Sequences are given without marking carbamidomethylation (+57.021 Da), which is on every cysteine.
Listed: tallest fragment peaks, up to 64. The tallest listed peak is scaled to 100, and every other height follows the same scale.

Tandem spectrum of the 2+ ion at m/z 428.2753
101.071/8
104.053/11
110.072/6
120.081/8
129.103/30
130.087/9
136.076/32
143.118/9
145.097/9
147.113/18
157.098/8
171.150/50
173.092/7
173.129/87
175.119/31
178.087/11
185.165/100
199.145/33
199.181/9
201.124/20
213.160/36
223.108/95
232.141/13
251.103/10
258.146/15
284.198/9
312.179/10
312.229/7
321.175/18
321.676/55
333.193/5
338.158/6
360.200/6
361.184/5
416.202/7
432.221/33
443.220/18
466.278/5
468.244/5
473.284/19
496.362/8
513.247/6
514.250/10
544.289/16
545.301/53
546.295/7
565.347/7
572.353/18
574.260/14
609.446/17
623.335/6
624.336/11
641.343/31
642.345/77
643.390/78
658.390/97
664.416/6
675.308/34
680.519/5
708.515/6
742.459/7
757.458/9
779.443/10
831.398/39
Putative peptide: LVAVLQGR
Match confidence: 99%
Mass error: +2.6 ppm
Explained intensity: 22%
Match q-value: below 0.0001
Neutral mass: 854.536 Da
Residues the ladder does not order: none
Fragment ions: y1 175.119 | y2 232.141 | y3 360.200 | y4 473.284 | y5 572.353 | y6 643.390 | y7 742.459 | b2 213.160 | b3 284.198 | a2 185.165 | imm Q 101.071
Likely also present: SYTVGVTMMHR/3 at m/z 427.88, with b2 251.103 | y2 312.179 | y3 443.220 | y4 574.260 | y5 675.308 | y7 831.398

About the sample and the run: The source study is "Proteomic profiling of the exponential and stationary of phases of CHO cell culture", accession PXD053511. Organism: Cricetulus griseus. The sample: strain: CHO-K1GS (non-antibody producing); material: cell pellet; medium: CD FortiCHO with 4 mM L-glutamine; treatment: cycloheximide before harvest; dose: 100 µg/ml for 5 min; time: 96 h (exponential phase). The enzyme used for digestion was trypsin. The instrument was Orbitrap Eclipse, and the fragmentation method was HCD.